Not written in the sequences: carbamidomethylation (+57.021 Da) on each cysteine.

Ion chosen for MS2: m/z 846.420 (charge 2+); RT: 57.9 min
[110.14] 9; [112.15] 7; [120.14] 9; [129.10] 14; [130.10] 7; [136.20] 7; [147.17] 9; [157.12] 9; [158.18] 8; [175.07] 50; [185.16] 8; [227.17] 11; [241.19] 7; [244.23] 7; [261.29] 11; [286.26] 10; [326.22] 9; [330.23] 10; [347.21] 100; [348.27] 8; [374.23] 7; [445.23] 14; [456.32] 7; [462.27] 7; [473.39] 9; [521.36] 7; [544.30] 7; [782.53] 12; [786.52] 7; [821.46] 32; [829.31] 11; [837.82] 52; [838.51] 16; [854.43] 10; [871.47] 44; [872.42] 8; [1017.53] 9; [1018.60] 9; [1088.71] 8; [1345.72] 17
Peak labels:
347.21 y3
837.82 parent-H2O^2
175.07 y1
871.47 b8
821.46 y7
1345.72 b12
129.10 a1
445.23 y4-NH3
854.43 b8-NH3
286.26 b2
330.23 y3-NH3
1018.60 b9
157.12 y1-H2O
120.14 F immonium
872.42 b8 M+1
462.27 y4
544.30 y5-NH3
456.32 b4
Top hit: RELGSVNDFIVDGDR
Confidence: confident, 99%
Competing matches: none close
Theoretical neutral mass: 1690.8275 Da; Backbone bonds with an ion: 7 of 14; Neutral mass: 1690.825 Da; Residues whose order the peaks leave open: R1-E2, L3-G4, S5-D8, I10-V11, G13-D14

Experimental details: Sample details: organism: Salmonella enterica serovar Typhimurium; material: cells; medium: M9CA medium with glucose. The digest was prepared with trypsin. The experiment used Orbitrap Fusion Lumos as its mass spectrometer. The fragment scans are low resolution (about ±0.5 m/z).